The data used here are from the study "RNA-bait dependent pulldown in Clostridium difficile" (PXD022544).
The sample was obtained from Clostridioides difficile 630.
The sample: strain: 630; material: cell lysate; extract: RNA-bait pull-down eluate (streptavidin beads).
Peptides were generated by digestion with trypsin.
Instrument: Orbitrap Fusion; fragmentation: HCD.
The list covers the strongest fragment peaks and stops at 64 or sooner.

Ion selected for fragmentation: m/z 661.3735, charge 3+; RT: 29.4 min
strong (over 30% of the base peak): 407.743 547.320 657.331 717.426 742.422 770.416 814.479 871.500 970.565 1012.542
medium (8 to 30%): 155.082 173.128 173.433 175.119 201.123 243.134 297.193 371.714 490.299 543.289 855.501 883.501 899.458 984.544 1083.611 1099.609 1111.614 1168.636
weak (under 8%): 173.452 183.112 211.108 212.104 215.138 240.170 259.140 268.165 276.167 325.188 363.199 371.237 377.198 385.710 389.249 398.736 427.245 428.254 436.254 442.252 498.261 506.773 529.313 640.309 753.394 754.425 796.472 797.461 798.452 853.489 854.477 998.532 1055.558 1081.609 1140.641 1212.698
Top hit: ITRGDNIIEVGPGIGTLTR [99%]
PTMs: none | Precursor error: +1.5 ppm | Explained intensity: 87% | Bond coverage: 15 of 18 | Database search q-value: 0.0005 | Protein's organism: Clostridioides difficile | Precursor neutral mass: 1981.099 Da | Residues whose order the peaks leave open: I1-T2, G4-D5, G13-I14
Annotated peaks: 155.08 is internal GP | 175.12 is y1 | 212.10 is internal GPG | 215.14 is b2 | 243.13 is internal IE | 259.14 is y2-NH3 | 268.17 is internal PGI | 276.17 is y2 | 325.19 is internal GPGI | 371.24 is b3 | 377.20 is b7-NH3++ | 385.71 is b7++ | 389.25 is y3 | 398.74 is y8-H2O++ | 407.74 is y8++ | 427.25 is y9-H2O++ | 436.25 is y9++ | 442.25 is b8++ | 490.30 is y4 | 498.26 is b9-NH3++ | 506.77 is b9++ | 529.31 is y5-H2O | 543.29 is b5 | 547.32 is y5 | 640.31 is b6-NH3 | 657.33 is b6 | 717.43 is y7 | 742.42 is a7 | 753.39 is b7-NH3 | 770.42 is b7 | 796.47 is y8-H2O | 797.46 is y8-NH3 | 814.48 is y8 | 853.49 is y9-H2O | 854.48 is y9-NH3 | 855.50 is a8 | 871.50 is y9 | 883.50 is b8 | 970.57 is y10 | 984.54 is a9 | 1012.54 is b9 | 1081.61 is y11-H2O | 1083.61 is a10 | 1099.61 is y11 | 1111.61 is b10 | 1140.64 is a11 | 1168.64 is b11 | 1212.70 is y12